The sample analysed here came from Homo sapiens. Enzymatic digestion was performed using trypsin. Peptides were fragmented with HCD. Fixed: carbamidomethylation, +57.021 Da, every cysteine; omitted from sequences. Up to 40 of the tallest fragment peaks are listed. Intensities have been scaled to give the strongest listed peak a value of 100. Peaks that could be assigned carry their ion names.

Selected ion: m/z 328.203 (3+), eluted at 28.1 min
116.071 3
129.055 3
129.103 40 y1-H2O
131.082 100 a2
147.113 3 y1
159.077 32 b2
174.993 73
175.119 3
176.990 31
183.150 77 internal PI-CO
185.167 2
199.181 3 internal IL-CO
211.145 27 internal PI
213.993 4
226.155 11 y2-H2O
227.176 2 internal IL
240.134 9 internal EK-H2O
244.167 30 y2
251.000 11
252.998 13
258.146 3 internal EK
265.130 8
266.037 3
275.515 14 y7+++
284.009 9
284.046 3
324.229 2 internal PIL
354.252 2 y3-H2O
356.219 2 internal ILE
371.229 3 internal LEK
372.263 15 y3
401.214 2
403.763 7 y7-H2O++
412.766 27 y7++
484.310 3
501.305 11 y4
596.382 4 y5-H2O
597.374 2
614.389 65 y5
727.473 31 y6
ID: SAPILEKPK (confidence 0.99)
Modified residues: none
Calculated monoisotopic mass: 981.5859 Da
Explained intensity: 75%
From protein: WAS/WASL-interacting protein family member 2 (WIPF2, Q8TF74)
Species: Homo sapiens
Observed mass: 981.587 Da